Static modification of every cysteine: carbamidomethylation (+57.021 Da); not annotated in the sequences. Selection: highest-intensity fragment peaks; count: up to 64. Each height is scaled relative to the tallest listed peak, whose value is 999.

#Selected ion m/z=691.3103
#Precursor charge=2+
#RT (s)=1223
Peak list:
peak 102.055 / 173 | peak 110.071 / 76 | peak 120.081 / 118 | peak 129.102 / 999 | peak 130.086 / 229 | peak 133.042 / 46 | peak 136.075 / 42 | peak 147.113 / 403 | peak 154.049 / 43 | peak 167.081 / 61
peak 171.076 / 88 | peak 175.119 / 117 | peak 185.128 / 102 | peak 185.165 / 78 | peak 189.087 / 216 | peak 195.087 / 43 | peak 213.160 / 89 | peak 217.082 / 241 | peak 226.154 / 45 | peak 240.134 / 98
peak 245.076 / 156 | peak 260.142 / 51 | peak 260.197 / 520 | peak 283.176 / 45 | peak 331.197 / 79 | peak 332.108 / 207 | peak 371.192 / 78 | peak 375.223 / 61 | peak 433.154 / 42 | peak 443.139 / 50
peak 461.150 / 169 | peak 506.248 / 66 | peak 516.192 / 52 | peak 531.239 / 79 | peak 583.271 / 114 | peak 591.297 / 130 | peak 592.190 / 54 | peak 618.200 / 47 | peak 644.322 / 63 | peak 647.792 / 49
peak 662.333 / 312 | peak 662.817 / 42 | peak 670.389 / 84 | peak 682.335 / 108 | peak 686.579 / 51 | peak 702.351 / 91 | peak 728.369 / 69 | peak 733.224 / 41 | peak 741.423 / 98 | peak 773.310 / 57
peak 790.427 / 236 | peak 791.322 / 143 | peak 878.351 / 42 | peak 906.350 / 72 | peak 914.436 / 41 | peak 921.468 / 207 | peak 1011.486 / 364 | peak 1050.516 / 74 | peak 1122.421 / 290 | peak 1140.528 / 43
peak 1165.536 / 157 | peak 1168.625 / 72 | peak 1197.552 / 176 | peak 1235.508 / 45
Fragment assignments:
147.113 → y1 +K
260.197 → y2 +L
375.223 → y3 +D
591.297 → y5 +SE
662.333 → y6 +A
790.427 → y7 +K
921.468 → y8 +M
1050.516 → y9 +E
1165.536 → y10 +D
583.271 → y10(2+)
647.792 → y11(2+) +E
217.082 → b2 +SE
332.108 → b3 +D
461.150 → b4 +E
592.190 → b5 +M
791.322 → b7 +KA
878.351 → b8 +S
1122.421 → b10 +ED
1235.508 → b11 +L
129.102 → y1-H2O
130.086 → y1-NH3
644.322 → y6-H2O
443.139 → b4-H2O
773.310 → b7-H2O
189.087 → a2
433.154 → a4
245.076 → ED internal
260.142 → MK internal
102.055 → imm(E)
Peptide matches:
1. SEDEMKASEDLK	99%
Modifications: none; Molecular formula: C55H92N14O25S; Error: -1.3 ppm; Cleavages seen: 11 of 11; Protein's organism: Homo sapiens; Precursor neutral mass: 1380.606 Da; Order not shown by the fragments: none
Further peaks fit a co-eluting peptide: VLAENLAGPGKPSK, 2+, precursor 690.89. Ions: b2 213.160, y3 331.197, y7 670.389, y8 741.423, y12 1168.625

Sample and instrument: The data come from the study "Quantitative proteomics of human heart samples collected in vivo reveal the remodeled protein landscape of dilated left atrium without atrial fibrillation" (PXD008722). The specimen is from Homo sapiens. The digestion used trypsin. Measured on Q Exactive (HCD).